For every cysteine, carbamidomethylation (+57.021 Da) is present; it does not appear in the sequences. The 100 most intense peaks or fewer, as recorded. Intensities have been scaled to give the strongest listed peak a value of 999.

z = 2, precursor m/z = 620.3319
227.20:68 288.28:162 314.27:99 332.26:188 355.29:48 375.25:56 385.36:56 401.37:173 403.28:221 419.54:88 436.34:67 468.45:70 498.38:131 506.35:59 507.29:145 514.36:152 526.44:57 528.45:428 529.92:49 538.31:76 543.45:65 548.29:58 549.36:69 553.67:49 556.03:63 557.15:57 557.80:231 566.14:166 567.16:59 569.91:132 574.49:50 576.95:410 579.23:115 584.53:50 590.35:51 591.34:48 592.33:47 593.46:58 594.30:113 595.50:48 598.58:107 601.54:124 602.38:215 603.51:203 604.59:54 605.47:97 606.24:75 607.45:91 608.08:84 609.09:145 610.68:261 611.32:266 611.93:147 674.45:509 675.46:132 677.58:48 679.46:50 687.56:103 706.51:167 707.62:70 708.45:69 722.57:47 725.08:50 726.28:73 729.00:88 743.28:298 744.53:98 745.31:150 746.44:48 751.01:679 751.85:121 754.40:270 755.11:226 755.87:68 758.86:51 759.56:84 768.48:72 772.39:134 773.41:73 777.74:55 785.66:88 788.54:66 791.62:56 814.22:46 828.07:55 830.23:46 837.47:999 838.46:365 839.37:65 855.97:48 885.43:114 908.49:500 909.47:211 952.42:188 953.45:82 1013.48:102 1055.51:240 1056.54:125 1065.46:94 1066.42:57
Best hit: SPFAYCLLIR
Certainty: 99%
Modified residues: only the fixed ones
Chemical formula: C58H90N14O14S
Calculated monoisotopic mass: 1238.6482 Da
Backbone bonds with an ion: 9 of 9
What each peak is:
288.28	y2
314.27	b3-H2O
332.26	b3
375.25	a4
401.37	y3
403.28	b4
514.36	y4
528.45	y8^2
548.29	b5-H2O
566.14	b5
567.16	b5+i
576.95	y9^2
611.32	parent-H2O^2
674.45	y5
675.46	y5+i
726.28	b6
837.47	y6
838.46	y6+i
908.49	y7
909.47	y7+i
952.42	b8
953.45	b8+i
1055.51	y8
1056.54	y8+i
1065.46	b9
1066.42	b9+i

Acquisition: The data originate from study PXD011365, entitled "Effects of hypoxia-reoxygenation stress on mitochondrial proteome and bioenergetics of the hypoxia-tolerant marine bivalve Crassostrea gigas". Sampled organism(s): Magallana gigas. Sample details: material: gill mitochondria; extract: phosphoprotein-enriched mitochondrial proteins. The proteins had been digested by trypsin. MS2 resolution: low (0.5 m/z tolerance).